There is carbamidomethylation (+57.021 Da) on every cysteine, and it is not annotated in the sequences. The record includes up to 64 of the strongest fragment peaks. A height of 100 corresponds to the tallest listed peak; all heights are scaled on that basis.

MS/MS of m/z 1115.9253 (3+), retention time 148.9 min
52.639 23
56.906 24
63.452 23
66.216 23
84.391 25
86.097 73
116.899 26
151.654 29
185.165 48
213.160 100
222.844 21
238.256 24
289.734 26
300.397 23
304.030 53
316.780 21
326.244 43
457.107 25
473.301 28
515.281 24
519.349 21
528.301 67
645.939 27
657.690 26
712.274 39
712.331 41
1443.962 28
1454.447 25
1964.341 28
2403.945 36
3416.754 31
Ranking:
1) LVISDINLPNVEAAAQLINAHFPECDAVAIK [60%]
2) something else [40%]
Observed mass: 3344.754 Da
Fragment annotation:
52.639 23 unassigned
56.906 24 unassigned
63.452 23 unassigned
66.216 23 unassigned
84.391 25 unassigned
86.097 73 immonium L/I
116.899 26 unassigned
151.654 29 unassigned
185.165 48 a2
213.160 100 b2
222.844 21 unassigned
238.256 24 unassigned
289.734 26 unassigned
300.397 23 unassigned
304.030 53 unassigned
316.780 21 unassigned
326.244 43 b3
457.107 25 unassigned
473.301 28 unassigned
515.281 24 unassigned
519.349 21 unassigned
528.301 67 b5
645.939 27 unassigned
657.690 26 unassigned
712.274 39 unassigned
712.331 41 unassigned
1443.962 28 unassigned
1454.447 25 unassigned
1964.341 28 unassigned
2403.945 36 unassigned
3416.754 31 unassigned

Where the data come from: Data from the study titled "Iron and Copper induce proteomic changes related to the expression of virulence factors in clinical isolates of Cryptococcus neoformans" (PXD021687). The sample was prepared from Cryptococcus neoformans VNI. The study asks how combined iron and copper exposure changes the cytoplasmic proteome of two clinical isolates of Cryptococcus neoformans var. grubii VNI with high and low pathogenicity. Each isolate was grown in minimal medium with or without 50 µM iron plus 500 µM copper, in four biological replicates, and the conditions were compared by label-free quantitative proteomics. Recorded for this sample: strain: clinical isolate 2807 (VNI); material: cytoplasmic protein extract of yeast cells; medium: minimal medium. The digest was prepared with trypsin. MS used: Q Exactive HF.